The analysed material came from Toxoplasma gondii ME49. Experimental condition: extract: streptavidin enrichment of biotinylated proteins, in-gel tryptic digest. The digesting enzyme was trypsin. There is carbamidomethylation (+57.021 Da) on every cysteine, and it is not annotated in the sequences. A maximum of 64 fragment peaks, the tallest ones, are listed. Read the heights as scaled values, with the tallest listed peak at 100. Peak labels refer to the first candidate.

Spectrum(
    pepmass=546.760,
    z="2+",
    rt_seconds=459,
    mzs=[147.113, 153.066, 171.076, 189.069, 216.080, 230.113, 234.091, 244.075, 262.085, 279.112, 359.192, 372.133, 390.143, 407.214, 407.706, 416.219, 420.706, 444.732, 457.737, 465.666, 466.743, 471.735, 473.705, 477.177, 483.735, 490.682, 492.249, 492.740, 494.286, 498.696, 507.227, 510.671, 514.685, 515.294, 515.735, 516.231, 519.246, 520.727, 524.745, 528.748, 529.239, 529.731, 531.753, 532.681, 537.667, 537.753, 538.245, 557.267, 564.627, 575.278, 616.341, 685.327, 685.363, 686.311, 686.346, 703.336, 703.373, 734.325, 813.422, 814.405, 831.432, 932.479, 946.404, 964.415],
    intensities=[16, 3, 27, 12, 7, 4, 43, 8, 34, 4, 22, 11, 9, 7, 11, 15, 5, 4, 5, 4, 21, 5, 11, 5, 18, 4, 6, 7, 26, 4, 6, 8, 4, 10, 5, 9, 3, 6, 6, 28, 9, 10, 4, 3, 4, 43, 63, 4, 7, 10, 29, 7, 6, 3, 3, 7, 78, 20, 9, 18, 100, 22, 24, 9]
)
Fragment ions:
- y1, 147.113
- y3, 359.192
- y4, 515.294
- y5, 616.341
- y6, 703.373
- y7, 831.432
- y7^2, 416.219
- y8, 932.479
- y8^2, 466.743
- b2, 262.085
- b3, 390.143
- b4, 477.177
- b6, 734.325
- b8, 946.404
- b8^2, 473.705
- y6-H2O, 685.363
- y6-NH3, 686.346
- y7-H2O, 813.422
- y7-NH3, 814.405
- y7-H2O^2, 407.214
- y7-NH3^2, 407.706
- y8-H2O^2, 457.737
- b2-H2O, 244.075
- b3-H2O, 372.133
- a2, 234.091
- parent-H2O^2, 537.753
- parent-NH3^2, 538.245
- internal TQ, 230.113
Peptide call: CTQSTRPDK
Confidence: secure, 99%
Other contenders: none
Mods: only the fixed ones | Chemical formula: C42H73N15O17S | Calculated monoisotopic mass: 1091.5030 Da | Share of listed intensity explained: 69% | Bonds covered: 7 of 8 | Protein match: Ribosomal protein L15 (RPL15, A0A125YX57) | Protein positions: 39-47 | Protein's organism: Toxoplasma gondii | Neutral mass: 1091.505 Da | Order taken from the database: P7-D8